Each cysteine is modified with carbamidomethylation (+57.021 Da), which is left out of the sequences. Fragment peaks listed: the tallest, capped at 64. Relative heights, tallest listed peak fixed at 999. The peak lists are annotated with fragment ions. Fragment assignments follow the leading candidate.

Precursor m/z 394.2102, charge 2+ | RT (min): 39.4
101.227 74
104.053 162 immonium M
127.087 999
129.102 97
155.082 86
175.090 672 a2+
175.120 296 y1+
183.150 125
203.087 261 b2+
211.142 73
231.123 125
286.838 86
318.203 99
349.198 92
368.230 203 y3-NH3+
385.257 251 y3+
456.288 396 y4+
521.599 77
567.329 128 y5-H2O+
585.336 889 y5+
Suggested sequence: AMEAPIR
Reliability: confident, 98%
PTMs: none
Elemental formula: C33H58N10O10S
Monoisotopic mass: 786.4058 Da
Mass error: +0.0 ppm
Share of listed intensity explained: 63%
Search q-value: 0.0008
Protein: Chaperonin GroEL (groL, A0ABD4KMS5)
Position in protein: 446-452
Order not shown by the fragments: A1-M2, P5-I6

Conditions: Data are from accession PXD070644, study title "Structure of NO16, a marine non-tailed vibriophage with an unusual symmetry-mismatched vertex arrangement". The study covers Vibrio anguillarum and Elsinorevirus NO16. Digest: trypsin. The fragmentation method was HCD, and the measurements were made on Orbitrap Exploris 240.